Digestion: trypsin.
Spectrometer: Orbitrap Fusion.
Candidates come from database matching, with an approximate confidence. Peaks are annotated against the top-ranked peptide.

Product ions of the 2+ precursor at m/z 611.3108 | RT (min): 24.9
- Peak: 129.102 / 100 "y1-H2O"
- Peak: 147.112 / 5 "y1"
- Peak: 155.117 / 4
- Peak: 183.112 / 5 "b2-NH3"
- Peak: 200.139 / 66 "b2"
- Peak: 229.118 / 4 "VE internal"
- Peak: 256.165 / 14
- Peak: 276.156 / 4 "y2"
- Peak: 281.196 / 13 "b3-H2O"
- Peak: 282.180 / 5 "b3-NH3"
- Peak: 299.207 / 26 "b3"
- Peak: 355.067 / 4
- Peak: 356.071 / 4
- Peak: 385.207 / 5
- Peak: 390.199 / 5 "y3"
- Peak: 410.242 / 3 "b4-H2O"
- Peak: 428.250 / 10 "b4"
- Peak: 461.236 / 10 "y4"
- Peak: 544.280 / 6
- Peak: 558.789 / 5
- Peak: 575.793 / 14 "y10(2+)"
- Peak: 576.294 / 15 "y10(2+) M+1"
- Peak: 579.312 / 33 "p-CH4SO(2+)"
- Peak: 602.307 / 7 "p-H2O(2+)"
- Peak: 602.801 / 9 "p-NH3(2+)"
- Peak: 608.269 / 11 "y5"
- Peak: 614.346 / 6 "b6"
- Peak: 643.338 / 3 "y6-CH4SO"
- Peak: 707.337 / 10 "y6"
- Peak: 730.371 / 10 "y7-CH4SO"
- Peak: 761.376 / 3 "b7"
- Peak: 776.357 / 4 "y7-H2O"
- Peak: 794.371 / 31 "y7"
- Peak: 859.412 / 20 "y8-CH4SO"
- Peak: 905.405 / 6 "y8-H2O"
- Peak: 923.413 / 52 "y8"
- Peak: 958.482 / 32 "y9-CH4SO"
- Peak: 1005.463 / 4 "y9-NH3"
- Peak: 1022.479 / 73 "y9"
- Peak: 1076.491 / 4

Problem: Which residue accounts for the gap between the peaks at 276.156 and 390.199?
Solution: It works out to 114.043, which fits asparagine (N) (residue mass 114.043).

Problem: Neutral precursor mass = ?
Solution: Using (m/z − 1.00728) × 2, the mass is 1220.607 Da.

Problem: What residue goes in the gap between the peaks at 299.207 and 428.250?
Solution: The gap comes to 129.043. The residue that fits is glutamate (E), residue mass 129.043.

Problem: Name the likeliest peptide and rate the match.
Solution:
1) AKVESVM[Oxidation]ANEK, probability 99%